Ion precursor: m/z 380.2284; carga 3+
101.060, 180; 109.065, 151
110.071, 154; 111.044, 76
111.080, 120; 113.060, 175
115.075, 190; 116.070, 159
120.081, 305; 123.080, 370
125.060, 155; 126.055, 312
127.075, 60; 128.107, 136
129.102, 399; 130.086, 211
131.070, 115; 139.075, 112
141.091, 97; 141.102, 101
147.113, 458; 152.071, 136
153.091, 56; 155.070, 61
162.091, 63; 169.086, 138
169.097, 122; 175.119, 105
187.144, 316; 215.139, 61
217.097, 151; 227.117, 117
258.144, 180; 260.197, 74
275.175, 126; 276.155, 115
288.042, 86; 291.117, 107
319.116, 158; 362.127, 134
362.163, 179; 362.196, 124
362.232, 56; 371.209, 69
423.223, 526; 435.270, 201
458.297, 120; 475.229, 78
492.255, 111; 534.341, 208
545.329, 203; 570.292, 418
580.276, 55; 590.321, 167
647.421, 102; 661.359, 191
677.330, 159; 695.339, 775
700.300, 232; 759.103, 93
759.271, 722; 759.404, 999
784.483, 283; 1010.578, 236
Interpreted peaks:
- immonium H, 110.071
- immonium F, 120.081
- b3-H2O++, 169.097
- y1, 175.119
- y3, 435.270
- b4-NH3, 475.229
- b4, 492.255
- y4, 534.341
- y5, 647.421
- y6, 784.483
- y8, 1010.578
Ranked matches:
#1 KPEHIVIFR [0.99]
Elemental formula: C54H87N15O12 | Theoretical neutral mass: 1137.6659 Da | Matched intensity: 15% | Bonds covered: 6 of 8

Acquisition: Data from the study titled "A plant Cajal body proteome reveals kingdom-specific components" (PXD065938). Species: Nicotiana benthamiana. The sample: material: leaf nuclear fractions and isolated Cajal bodies; extract: fluorescence-activated sorted nuclei and particles, crosslink reversed; method: label-free, Orbitrap Exploris 480, top20 HCD; pooled peak list. Protease used: trypsin. The software merged each recognised isotope cluster into one peak at charge 1.